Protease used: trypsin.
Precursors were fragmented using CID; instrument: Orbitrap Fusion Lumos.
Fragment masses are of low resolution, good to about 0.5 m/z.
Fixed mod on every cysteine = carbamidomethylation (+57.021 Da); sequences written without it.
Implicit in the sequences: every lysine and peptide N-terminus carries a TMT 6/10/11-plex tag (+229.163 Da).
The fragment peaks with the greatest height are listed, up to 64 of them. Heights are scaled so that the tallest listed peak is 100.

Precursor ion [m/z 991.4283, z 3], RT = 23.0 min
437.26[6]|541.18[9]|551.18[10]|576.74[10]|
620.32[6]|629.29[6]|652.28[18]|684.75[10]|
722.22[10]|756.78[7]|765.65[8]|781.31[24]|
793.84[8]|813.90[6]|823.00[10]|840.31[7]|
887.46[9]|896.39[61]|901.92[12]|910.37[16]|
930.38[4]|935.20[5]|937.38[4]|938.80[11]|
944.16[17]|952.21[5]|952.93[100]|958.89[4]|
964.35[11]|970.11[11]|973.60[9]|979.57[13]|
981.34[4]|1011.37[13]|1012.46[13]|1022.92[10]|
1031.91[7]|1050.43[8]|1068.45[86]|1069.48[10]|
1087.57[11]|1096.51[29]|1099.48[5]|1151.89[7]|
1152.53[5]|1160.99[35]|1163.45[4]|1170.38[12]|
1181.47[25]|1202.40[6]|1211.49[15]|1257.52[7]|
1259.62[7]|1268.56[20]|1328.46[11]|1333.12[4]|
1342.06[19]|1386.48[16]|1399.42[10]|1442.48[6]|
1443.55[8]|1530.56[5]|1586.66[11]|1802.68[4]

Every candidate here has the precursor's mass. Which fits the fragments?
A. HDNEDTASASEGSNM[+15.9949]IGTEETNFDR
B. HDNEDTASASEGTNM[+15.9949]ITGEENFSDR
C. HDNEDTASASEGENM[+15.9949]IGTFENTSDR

A

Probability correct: 99%
What each peak is: [(437.26, "y3"), (551.18, "y4"), (629.29, "b10++"), (652.28, "y5"), (722.22, "b12++ or y12++"), (765.65, "b13++ or y13++"), (781.31, "y6"), (793.84, "y14++"), (813.90, "b14-H2O++"), (823.00, "b14++"), (840.31, "b5"), (887.46, "b15-H2O++"), (896.39, "b15++"), (901.92, "y16++"), (910.37, "y7"), (937.38, "y17++"), (952.93, "b16++"), (1011.37, "y8"), (1012.46, "b7"), (1022.92, "b18-H2O++"), (1031.91, "b18++"), (1050.43, "y9-H2O"), (1068.45, "y9"), (1069.48, "y9 13C"), (1087.57, "b19-H2O++"), (1096.51, "b19++"), (1099.48, "b8"), (1151.89, "b20-H2O++"), (1160.99, "b20++"), (1163.45, "y10-H2O"), (1170.38, "b9"), (1181.47, "y10"), (1202.40, "b21-H2O++"), (1211.49, "b21++"), (1257.52, "b10"), (1259.62, "b22-H2O++"), (1268.56, "b22++"), (1328.46, "y11"), (1333.12, "b23-H2O++"), (1342.06, "b23++"), (1386.48, "b11"), (1399.42, "b24++"), (1442.48, "y12"), (1443.55, "b12"), (1530.56, "b13"), (1586.66, "y14"), (1802.68, "y16")]